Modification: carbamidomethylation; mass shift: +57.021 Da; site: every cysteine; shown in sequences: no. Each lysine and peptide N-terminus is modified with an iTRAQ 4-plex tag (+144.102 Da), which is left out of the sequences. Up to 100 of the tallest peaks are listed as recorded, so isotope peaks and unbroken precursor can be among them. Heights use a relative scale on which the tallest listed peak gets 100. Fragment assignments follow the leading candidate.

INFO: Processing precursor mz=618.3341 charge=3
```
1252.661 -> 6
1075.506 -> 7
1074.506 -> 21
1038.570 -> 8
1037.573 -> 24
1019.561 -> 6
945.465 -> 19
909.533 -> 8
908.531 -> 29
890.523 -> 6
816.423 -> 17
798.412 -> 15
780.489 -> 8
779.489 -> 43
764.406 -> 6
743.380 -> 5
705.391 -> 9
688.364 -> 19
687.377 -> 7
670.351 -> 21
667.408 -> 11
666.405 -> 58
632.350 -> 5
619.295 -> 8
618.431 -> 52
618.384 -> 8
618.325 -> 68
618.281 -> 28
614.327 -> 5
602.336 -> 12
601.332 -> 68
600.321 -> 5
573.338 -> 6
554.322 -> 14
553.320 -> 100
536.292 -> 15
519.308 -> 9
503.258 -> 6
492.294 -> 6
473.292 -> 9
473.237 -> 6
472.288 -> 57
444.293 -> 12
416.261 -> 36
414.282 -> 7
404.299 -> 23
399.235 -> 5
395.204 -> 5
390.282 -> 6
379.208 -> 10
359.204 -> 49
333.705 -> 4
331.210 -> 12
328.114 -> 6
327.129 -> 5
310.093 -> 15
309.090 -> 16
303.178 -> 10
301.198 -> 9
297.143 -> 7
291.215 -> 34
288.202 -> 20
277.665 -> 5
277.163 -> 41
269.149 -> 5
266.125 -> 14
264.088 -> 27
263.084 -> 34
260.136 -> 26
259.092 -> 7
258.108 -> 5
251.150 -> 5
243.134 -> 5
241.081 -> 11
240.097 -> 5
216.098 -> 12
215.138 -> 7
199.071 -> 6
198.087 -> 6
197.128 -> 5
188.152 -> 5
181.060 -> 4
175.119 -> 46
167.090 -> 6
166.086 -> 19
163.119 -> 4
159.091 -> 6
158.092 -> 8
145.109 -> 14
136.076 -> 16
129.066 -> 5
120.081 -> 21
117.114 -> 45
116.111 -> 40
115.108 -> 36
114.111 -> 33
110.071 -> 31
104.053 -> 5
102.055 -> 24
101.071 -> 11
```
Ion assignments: y1 175.119 | y2 288.202 | y3 416.261 | y4 553.320 | y4++ 277.163 | y5 666.405 | y5++ 333.705 | y6 779.489 | y7 908.531 | y8 1037.573 | y10 1252.661 | b1 260.136 | b2 359.204 | b3 472.288 | b4 601.332 | b5 688.364 | b6 816.423 | b7 945.465 | b8 1074.506 | y1-NH3 158.092 | y3-NH3 399.235 | y4-NH3 536.292 | y7-H2O 890.523 | y8-H2O 1019.561 | b5-H2O 670.351 | b6-H2O 798.412 | a2 331.210 | a3 444.293 | a4 573.338 | internal SQ-H2O 198.087 | internal IE-CO 215.138 | internal SQ 216.098 | internal QE-H2O 240.097 | internal EE-H2O 241.081 | internal IE 243.134 | internal IH 251.150 | internal QE 258.108 | internal EE 259.092 | internal HQ 266.125 | internal IHQ 379.208 | internal LIHQ 492.294 | immonium Q 101.071 | immonium E 102.055 | immonium H 110.071 | cleaved tag 145.109 | tag reporter 114.111 | tag reporter 115.108 | tag reporter 116.111 | tag reporter 117.114 | y4++ M+1 277.665 | b3 M+1 473.292 | y4 M+1 554.322 | b4 M+1 602.336 | y5 M+1 667.408 | y6 M+1 780.489 | y7 M+1 909.533 | y8 M+1 1038.570 | b8 M+1 1075.506
Best candidate: DVIESQEELIHQLR [99%]
Calculated monoisotopic mass: 1851.9812 Da; Mass error: -0.4 ppm; Share of listed intensity explained: 69%; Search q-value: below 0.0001; Neutral mass: 1851.980 Da; Stretches of unproven order: none

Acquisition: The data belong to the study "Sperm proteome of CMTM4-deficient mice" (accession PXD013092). The sample was obtained from Mus musculus. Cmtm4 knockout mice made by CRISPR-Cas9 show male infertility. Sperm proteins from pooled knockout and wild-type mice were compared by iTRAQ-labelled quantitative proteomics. Experimental condition: material: sperm; itraq mix: Cmtm4 knockout and wild type. Protease for the digest: trypsin. Data were collected on Q Exactive.